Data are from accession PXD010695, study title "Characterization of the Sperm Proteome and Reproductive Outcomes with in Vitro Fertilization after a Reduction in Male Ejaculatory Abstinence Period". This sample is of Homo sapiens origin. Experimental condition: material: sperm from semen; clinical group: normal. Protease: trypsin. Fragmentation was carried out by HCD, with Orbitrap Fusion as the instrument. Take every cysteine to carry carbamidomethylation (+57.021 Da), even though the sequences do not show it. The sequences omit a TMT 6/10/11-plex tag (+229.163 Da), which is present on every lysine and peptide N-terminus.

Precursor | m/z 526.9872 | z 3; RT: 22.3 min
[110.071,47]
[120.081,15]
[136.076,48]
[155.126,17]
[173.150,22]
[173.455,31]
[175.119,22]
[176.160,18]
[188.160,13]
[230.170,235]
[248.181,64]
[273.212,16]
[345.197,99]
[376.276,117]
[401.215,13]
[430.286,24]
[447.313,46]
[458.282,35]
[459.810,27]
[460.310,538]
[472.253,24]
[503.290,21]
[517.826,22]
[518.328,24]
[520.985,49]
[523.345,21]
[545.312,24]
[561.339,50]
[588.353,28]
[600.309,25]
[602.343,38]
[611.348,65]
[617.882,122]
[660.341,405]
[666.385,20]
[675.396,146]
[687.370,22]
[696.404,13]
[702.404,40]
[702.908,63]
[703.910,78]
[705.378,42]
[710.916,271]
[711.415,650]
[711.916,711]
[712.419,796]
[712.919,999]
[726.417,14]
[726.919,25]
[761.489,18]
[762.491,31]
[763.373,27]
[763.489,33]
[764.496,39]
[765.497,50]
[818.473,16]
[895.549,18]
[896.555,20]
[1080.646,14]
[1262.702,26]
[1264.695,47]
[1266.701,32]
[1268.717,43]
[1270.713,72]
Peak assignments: 376.276 = y1 | 460.310 = y3^2+ | 517.826 = y4^2+ | 561.339 = y5^2+ | 617.882 = y6^2+ | 345.197 = b1 | 458.282 = b2 | 545.312 = b3 | 660.341 = b4 | 602.343 = b6^2+ | 430.286 = a2 | 520.985 = parent-18^3+ | 230.170 = cleaved tag | 518.328 = y4^2+ isotope
Likeliest peptide: DLSDWKK
Certainty: almost certain, 99%
PTMs: only the fixed ones
Mass error: +0.8 ppm
Share of listed intensity explained: 26%
Bond coverage: 5 of 6